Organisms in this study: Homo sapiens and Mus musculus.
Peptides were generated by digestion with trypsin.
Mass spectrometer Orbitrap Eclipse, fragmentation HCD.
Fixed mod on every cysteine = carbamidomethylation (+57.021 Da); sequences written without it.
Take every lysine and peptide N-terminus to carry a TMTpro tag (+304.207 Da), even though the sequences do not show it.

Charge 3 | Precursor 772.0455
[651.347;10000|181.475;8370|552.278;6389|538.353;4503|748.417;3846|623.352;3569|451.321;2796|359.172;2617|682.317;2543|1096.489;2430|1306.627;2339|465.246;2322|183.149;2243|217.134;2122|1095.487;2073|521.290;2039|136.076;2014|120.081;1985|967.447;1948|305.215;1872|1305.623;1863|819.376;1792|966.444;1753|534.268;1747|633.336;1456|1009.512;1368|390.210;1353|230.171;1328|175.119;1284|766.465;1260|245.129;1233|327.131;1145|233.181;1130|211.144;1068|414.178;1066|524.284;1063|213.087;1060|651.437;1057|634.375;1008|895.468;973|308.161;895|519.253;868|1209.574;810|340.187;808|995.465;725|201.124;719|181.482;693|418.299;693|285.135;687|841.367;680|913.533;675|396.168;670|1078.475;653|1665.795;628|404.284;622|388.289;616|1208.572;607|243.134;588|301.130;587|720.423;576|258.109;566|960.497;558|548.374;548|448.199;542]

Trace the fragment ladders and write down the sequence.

Precursor: m/z 772.0455; charge: 3+; neutral mass: 2313.115 Da.

y-ion series, C-terminus onward, starting at 19.018 (water plus a proton):
y1 175.119: +156.101 = R
y3 390.210: +215.091 = maybe N + T, or Q + S; order not shown
y4 519.253: +129.043 = E
y5 682.317: +163.064 = Y
y6 819.376: +137.059 = H
y7 966.444: +147.068 = F
y8 1095.487: +129.043 = E
y9 1208.572: +113.085 = L/I
y10 1305.623: +97.051 = P
Subtracting the last y ion from MH+: 1008.50 = an unread stretch

Starting from a proton (1.007), the b series reads from the N-terminus:
b1 465.246: +464.239 = C(+57.02) with the terminal +304.21
b2 552.278: +87.032 = S
b3 651.347: +99.069 = V
b5 895.468: +244.121 = maybe F + P, or L/I + M; order not shown
b6 1009.512: +114.044 = N

Combined: CSV[244.121]NPLEFHYE[215.091]R. These steps give only the mass of each gap. L is written for L/I.

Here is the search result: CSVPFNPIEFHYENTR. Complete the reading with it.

The gap of 244.121 is PF, calculated 244.121.
The gap of 215.091 is NT, calculated 215.091.
The peptide's calculated mass is 2313.117 Da.

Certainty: high
Annotation:
120.081 → Imm-F
136.076 → Imm-Y
175.119 → y1
183.149 → int PI-CO
211.144 → int PI
217.134 → int PF-CO
243.134 → int IE
245.129 → int PF
285.135 → int FH
301.130 → int HY
305.215 → cleaved tag
340.187 → int PIE
359.172 → int PFN
390.210 → y3
396.168 → int EFH-H2O
414.178 → int EFH
448.199 → int FHY
465.246 → b1
519.253 → y4
524.284 → a2
534.268 → b2-H2O
552.278 → b2
623.352 → a3
633.336 → b3-H2O
651.347 → b3
682.317 → y5
819.376 → y6
895.468 → b5
966.444 → y7
967.447 → y7 isotope
1009.512 → b6
1095.487 → y8
1096.489 → y8 isotope
1208.572 → y9
1209.574 → y9 isotope
1305.623 → y10
1306.627 → y10 isotope